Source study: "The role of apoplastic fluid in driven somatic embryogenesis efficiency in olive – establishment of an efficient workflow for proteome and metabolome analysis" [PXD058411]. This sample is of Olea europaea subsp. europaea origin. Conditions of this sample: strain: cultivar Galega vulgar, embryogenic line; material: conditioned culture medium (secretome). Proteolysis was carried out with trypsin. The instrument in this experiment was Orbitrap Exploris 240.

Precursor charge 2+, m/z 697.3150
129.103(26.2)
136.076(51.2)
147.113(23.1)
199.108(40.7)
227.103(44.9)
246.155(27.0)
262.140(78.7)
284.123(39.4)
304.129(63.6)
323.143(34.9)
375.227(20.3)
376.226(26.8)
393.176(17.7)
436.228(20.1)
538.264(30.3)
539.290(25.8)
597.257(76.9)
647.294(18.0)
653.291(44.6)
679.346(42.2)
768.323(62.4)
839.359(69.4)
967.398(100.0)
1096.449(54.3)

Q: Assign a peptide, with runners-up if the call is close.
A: {"LSPEGAAN(+0.98)DYEAR": "confident, 99%"}

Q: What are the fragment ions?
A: y9 = 967.398 | y11^2 = 597.257 | y7 = 839.359 | y6 = 768.323 | y10 = 1096.449 | Imm-Y = 136.076 | internal PE = 227.103 | y5 = 653.291 | internal PE-CO = 199.108 | internal PEG = 284.123 | y4 = 538.264 | y2 = 246.155

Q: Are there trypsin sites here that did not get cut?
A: Zero missed sites.

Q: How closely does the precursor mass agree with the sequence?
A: -0.2 ppm, based on a calculated m/z of 697.3151.

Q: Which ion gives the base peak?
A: The ion y9 accounts for m/z 967.398: the last 9 residues (GAANDYEAR), charge 1+.

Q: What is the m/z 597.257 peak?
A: The m/z 597.257 peak is y11^2, meaning the last 11 residues (PEGAANDYEAR), charge 2+.